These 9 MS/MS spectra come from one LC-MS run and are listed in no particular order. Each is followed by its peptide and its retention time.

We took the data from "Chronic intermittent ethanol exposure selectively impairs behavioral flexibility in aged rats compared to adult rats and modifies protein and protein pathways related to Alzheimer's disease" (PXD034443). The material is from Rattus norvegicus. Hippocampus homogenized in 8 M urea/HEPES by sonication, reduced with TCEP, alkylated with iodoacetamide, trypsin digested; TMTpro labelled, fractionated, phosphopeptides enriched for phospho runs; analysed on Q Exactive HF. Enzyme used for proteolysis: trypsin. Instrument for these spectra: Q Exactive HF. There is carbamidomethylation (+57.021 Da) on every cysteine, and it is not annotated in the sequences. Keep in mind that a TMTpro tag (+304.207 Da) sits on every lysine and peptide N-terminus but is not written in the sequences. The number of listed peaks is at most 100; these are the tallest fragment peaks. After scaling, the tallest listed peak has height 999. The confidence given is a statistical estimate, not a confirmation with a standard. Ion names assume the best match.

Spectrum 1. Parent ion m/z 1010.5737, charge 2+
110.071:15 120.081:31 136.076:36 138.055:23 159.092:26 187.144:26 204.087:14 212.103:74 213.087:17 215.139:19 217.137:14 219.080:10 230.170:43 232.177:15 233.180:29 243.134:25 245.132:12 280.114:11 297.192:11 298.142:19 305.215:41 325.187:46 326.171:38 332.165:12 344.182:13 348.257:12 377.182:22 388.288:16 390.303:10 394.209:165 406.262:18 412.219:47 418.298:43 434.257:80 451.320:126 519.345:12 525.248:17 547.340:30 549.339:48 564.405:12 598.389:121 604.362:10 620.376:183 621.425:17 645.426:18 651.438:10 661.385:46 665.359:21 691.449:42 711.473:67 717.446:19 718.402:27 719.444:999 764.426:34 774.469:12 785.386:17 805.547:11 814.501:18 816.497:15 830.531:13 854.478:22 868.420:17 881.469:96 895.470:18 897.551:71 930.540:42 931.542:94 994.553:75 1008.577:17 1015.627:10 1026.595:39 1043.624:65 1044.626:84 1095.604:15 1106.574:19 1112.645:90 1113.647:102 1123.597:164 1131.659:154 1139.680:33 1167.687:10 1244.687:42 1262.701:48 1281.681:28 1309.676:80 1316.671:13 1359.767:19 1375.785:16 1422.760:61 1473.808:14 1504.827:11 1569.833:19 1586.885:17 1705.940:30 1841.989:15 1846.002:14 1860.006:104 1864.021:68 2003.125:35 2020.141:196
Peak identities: y1 at 451.320; y2 at 598.389; y3 at 711.473; y4 at 897.551; y5 at 1026.595; y6 at 1139.680; y8 at 1359.767; y9 at 1473.808; y10 at 1586.885; b1 at 434.257; b2 at 547.340; b3 at 661.385; b4 at 718.402; b5 at 881.469; b6 at 994.553; b7 at 1123.597; b8 at 1309.676; b9 at 1422.760; b10 at 1569.833; y5-18 at 1008.577; b7-17 at 1106.574; a1 at 406.262; a2 at 519.345; a7 at 1095.604; a8 at 1281.681; precursor at 2020.141; imm F at 120.081; imm Y at 136.076; imm W at 159.092; tag ion at 305.215
Putative peptide: ELNGYLEWIFK
Match confidence: 99%
Retention time: 101.5 min

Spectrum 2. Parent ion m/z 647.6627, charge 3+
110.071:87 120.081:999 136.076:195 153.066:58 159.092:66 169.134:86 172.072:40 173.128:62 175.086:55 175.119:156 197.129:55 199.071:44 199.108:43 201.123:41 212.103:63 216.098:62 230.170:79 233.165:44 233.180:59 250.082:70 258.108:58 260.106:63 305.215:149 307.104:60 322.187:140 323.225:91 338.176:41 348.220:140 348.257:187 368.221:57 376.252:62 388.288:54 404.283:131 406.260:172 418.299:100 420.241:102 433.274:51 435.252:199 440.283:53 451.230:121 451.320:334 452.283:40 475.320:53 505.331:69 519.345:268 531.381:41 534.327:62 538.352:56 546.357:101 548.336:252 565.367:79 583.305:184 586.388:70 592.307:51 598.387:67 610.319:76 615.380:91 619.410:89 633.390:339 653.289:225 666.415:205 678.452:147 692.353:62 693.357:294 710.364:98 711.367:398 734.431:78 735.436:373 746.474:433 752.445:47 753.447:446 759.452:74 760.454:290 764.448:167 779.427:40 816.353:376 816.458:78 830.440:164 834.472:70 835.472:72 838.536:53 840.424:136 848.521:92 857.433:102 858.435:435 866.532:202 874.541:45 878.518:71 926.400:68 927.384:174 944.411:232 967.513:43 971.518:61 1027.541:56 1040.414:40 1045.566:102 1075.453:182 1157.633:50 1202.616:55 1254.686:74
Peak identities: y1 at 175.119; y2 at 322.187; y3 at 451.230; y5 at 653.289; y6 at 816.353; y7 at 944.411; y8 at 1075.453; b1 at 406.260; b2 at 519.345; b3 at 666.415; b4 at 753.447; b5 at 866.532; y7-18 at 926.400; y7-17 at 927.384; b4-18 at 735.436; b5-18 at 848.521; a5 at 838.536; imm F at 120.081; imm Y at 136.076; tag ion at 305.215
Putative peptide: TLFSLMQYSDEFR
Match confidence: 99%
Retention time: 96.1 min

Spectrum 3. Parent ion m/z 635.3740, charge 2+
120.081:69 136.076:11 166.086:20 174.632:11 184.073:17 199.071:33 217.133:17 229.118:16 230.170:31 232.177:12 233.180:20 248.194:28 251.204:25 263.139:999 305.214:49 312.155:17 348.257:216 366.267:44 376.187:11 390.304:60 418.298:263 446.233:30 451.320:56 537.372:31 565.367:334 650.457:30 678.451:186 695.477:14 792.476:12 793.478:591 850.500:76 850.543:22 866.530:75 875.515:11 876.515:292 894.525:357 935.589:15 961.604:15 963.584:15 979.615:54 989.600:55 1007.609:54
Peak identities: y1 at 166.086; y2 at 263.139; b1 at 418.298; b2 at 565.367; b3 at 678.451; b4 at 793.478; b5 at 894.525; b6 at 1007.609; b5-18 at 876.515; b6-18 at 989.600; a1 at 390.304; a2 at 537.372; a3 at 650.457; a5 at 866.530; a6 at 979.615; int. LD at 229.118; int. FLD at 376.187; imm F at 120.081; tag ion at 305.214
Putative peptide: LFLDTLPF
Match confidence: 99%
Retention time: 107.5 min

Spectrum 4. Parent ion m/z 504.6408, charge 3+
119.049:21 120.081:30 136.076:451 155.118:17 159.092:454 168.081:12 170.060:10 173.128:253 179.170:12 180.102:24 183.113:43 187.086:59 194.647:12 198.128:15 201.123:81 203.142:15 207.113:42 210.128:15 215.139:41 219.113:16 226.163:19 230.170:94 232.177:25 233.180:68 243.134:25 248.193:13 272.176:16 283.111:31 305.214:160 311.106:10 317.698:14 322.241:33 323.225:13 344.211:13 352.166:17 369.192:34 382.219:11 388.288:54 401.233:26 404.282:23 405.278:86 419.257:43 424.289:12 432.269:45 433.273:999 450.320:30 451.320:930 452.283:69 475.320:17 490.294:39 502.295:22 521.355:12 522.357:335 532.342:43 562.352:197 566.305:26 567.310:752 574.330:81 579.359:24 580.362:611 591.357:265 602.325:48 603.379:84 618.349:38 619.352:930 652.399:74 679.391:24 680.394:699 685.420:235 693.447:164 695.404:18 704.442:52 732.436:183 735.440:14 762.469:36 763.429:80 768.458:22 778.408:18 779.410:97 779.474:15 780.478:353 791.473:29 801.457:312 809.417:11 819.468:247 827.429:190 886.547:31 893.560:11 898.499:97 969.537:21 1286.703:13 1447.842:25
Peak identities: y1 at 451.320; y1(2+) at 226.163; y2 at 580.362; y3 at 693.447; y4 at 780.478; y5 at 893.560; b1 at 433.273; b2 at 619.352; b3 at 732.436; b4 at 819.468; y2-18 at 562.352; y4-18 at 762.469; b2-17 at 602.325; b4-18 at 801.457; a1 at 405.278; a2 at 591.357; a3 at 704.442; a4 at 791.473; int. LS-28 at 173.128; int. LS-18 at 183.113; int. LS at 201.123; int. LE-28 at 215.139; int. LE at 243.134; imm W at 159.092; tag ion at 305.214
Putative peptide: QWLSLEK
Match confidence: 99%
Retention time: 72.6 min

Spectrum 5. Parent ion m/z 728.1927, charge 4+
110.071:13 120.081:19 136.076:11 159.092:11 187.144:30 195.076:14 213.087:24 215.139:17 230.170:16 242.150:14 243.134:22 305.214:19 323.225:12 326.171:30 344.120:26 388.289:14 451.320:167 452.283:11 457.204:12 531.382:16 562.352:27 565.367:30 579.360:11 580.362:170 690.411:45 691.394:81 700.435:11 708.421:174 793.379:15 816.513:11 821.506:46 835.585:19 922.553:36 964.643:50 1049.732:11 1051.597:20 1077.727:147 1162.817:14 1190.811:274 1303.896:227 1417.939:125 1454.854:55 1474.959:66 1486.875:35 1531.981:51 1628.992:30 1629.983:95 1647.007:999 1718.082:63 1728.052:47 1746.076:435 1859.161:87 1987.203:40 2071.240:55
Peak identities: y1 at 451.320; y2 at 580.362; y3 at 708.421; y4 at 821.506; y5 at 922.553; y6 at 1051.597; b3 at 964.643; b4 at 1077.727; b5 at 1190.811; b6 at 1303.896; b7 at 1417.939; b8 at 1474.959; b9 at 1531.981; b10 at 1647.007; b11 at 1746.076; b12 at 1859.161; y2-18 at 562.352; y3-18 at 690.411; y3-17 at 691.394; b10-18 at 1628.992; b10-17 at 1629.983; b11-18 at 1728.052; b14-18 at 2071.240; a4 at 1049.732; a5 at 1162.817; a11 at 1718.082; int. TL-28 at 187.144; int. TL at 215.139; int. QL at 242.150; int. LE at 243.134; int. NGGD at 344.120; tag ion at 305.214
Putative peptide: KVQLLLNGGDVLETLQEK
Match confidence: 99%
Retention time: 90.2 min

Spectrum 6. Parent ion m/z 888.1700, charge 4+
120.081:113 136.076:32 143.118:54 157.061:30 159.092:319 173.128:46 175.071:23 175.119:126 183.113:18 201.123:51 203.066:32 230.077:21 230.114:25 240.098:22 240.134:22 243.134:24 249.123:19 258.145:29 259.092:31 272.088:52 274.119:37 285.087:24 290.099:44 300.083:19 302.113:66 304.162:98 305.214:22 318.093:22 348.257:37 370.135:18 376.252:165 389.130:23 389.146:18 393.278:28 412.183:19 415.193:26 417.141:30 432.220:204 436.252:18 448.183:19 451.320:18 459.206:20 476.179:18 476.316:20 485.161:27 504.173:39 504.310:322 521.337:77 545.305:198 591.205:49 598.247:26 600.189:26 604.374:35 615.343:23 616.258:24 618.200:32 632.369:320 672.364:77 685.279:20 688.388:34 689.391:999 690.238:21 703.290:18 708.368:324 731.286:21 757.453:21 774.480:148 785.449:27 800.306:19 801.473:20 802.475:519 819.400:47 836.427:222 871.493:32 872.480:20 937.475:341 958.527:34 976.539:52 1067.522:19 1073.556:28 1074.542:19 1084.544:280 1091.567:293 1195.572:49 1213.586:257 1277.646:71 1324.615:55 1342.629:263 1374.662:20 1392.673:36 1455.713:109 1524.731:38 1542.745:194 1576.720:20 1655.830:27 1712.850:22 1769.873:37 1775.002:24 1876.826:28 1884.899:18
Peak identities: y1 at 175.119; y2 at 304.162; y3 at 432.220; y4 at 545.305; y5 at 708.368; y6 at 836.427; y7 at 937.475; y8 at 1084.544; y9 at 1213.586; y10 at 1342.629; y11 at 1455.713; y12 at 1542.745; y13 at 1655.830; y14 at 1712.850; y15 at 1769.873; y16 at 1884.899; b1 at 376.252; b2 at 504.310; b3 at 632.369; b4 at 689.391; b5 at 802.475; b7 at 976.539; b8 at 1091.567; b9 at 1277.646; b10 at 1392.673; y3-17 at 415.193; y6-17 at 819.400; y8-17 at 1067.522; y9-18 at 1195.572; y10-18 at 1324.615; y12-18 at 1524.731; b3-17 at 615.343; b4-17 at 672.364; b5-17 at 785.449; b6-18 at 871.493; b6-17 at 872.480; b7-18 at 958.527; b8-18 at 1073.556; b8-17 at 1074.542; b10-18 at 1374.662; b12-18 at 1576.720; b16-18 at 1876.826; a1 at 348.257; a2 at 476.316; a3 at 604.374; a5 at 774.480; int. SS-18 at 157.061; int. IS-28 at 173.128; int. SS at 175.071; int. IS-18 at 183.113; int. IS at 201.123; int. SD at 203.066; int. DGG at 230.077; int. TQ at 230.114; int. GIS-18 at 240.134; int. LE at 243.134; int. FT at 249.123; int. GIS at 258.145; int. EE at 259.092; int. SSD-18 at 272.088; int. DW-28 at 274.119; int. SSD at 290.099; int. DSD-18 at 300.083; int. DW at 302.113; int. DSD at 318.093; int. DSDA at 389.130; int. SDW at 389.146; int. DWD at 417.141; int. SLEE at 459.206; int. SSDW at 476.179; int. SDWD at 504.173; imm F at 120.081; imm Y at 136.076; imm W at 159.092; tag ion at 305.214
Putative peptide: AQQGISSDWDSDADGGLSLEEFTQYLQER
Match confidence: 99%
Retention time: 100.1 min

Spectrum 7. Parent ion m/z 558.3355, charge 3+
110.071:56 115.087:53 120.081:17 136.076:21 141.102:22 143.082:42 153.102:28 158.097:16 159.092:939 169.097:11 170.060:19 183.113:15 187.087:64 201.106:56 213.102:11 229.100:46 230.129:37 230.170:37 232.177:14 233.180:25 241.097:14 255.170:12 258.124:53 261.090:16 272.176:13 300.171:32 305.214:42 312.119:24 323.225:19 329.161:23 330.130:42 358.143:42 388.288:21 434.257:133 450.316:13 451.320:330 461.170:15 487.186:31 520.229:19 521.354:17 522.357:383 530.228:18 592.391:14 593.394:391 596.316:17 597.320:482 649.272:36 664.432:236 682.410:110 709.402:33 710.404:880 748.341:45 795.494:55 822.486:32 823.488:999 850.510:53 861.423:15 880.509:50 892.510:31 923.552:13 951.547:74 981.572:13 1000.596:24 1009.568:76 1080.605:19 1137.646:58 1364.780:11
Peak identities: y1 at 451.320; y2 at 522.357; y3 at 593.394; y4 at 664.432; y5 at 850.510; b1 at 434.257; b2 at 597.320; b3 at 710.404; b4 at 823.488; b5 at 1009.568; b6 at 1080.605; a3 at 682.410; a4 at 795.494; a5 at 981.572; int. AA-28 at 115.087; int. AA at 143.082; int. WA-28 at 230.129; int. WA at 258.124; int. LW-28 at 272.176; int. LW at 300.171; int. WAA at 329.161; imm Y at 136.076; imm W at 159.092; tag ion at 305.214
Putative peptide: EYILWAAAK
Match confidence: 99%
Retention time: 82.2 min

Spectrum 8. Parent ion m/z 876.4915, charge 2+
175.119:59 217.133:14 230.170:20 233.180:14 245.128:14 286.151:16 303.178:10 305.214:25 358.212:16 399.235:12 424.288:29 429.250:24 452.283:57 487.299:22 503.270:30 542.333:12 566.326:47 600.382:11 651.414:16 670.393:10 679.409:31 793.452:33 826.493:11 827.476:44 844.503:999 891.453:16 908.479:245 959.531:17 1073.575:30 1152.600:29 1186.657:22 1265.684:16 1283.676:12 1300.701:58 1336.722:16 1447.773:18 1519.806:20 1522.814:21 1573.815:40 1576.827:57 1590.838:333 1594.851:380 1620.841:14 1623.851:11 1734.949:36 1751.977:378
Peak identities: y1 at 175.119; y2 at 303.178; y4 at 487.299; y5 at 600.382; y7 at 844.503; y8 at 959.531; y9 at 1073.575; y10 at 1186.657; y11 at 1300.701; b1 at 452.283; b2 at 566.326; b3 at 679.409; b4 at 793.452; b5 at 908.479; b7 at 1152.600; b8 at 1265.684; b9 at 1336.722; y2-17 at 286.151; y3-17 at 399.235; y7-17 at 827.476; y11-17 at 1283.676; b5-17 at 891.453; a1 at 424.288; a3 at 651.414; precursor at 1751.977; int. PF-28 at 217.133; int. PF at 245.128; int. PFL at 358.212; int. PFLA at 429.250; int. PFLAL at 542.333; int. PFLALQ at 670.393; tag ion at 305.214
Putative peptide: FNLNDPFLALQR
Match confidence: 99%
Retention time: 92.5 min

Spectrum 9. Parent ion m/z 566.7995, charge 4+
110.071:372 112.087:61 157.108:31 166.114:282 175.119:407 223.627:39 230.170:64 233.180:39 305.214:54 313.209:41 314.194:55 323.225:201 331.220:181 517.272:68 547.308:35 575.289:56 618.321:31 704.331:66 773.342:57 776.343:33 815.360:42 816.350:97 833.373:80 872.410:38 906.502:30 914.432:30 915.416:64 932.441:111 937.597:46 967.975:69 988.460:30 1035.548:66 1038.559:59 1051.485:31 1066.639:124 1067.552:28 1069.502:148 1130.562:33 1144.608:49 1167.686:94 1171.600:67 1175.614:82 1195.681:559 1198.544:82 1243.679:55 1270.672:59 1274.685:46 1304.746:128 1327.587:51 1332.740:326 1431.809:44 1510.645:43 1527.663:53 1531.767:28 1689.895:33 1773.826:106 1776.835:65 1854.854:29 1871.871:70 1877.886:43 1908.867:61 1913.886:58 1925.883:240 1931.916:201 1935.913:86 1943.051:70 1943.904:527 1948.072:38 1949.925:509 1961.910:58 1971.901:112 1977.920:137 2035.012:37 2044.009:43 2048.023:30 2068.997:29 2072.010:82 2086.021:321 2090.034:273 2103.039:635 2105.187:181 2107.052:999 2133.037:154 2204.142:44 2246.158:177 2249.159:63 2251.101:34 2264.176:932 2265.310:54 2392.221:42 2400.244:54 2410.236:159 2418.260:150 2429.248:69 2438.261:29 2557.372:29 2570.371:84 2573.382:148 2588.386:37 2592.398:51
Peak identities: y1 at 175.119; y2 at 331.220; y2(2+) at 166.114; y3(2+) at 223.627; y4 at 575.289; y5 at 704.331; y6 at 833.373; y7 at 932.441; y8 at 1069.502; y9 at 1198.544; y10 at 1327.587; y12 at 1527.663; b3 at 937.597; b4 at 1066.639; b5 at 1195.681; b6 at 1332.740; b7 at 1431.809; b9 at 1689.895; y1-18 at 157.108; y2-18 at 313.209; y2-17 at 314.194; y6-18 at 815.360; y6-17 at 816.350; y7-18 at 914.432; y7-17 at 915.416; y8-18 at 1051.485; y12-17 at 1510.645; a5 at 1167.686; a6 at 1304.746; precursor at 2264.176; imm H at 110.071; imm R-17 at 112.087; tag ion at 305.214
Putative peptide: KAEEEHVEEEDRR
Match confidence: 99%
Retention time: 23.5 min